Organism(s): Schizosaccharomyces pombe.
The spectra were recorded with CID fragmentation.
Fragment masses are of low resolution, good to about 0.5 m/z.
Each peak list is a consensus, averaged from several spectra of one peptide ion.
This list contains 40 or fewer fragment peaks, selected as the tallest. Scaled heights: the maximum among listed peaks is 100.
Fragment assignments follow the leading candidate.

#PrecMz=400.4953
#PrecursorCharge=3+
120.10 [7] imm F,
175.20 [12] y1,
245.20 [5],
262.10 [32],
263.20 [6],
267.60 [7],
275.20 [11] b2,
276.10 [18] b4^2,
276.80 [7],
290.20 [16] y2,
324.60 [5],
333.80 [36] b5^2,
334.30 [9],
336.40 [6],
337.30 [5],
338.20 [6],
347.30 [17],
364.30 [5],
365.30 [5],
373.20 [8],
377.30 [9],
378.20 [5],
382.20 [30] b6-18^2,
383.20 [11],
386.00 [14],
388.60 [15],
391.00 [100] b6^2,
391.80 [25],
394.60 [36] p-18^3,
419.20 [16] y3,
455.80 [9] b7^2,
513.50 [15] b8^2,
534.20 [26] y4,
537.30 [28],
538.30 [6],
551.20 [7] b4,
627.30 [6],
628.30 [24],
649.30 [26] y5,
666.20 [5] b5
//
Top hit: HHEFDDEDR, probability 99%
Modified residues: none; Chemical formula: C49H66N16O20; Explained intensity: 58%; Protein match: Carboxypeptidase Y (cpy1, O13849); Protein's organism: Schizosaccharomyces pombe; Order taken from the database: E3-F4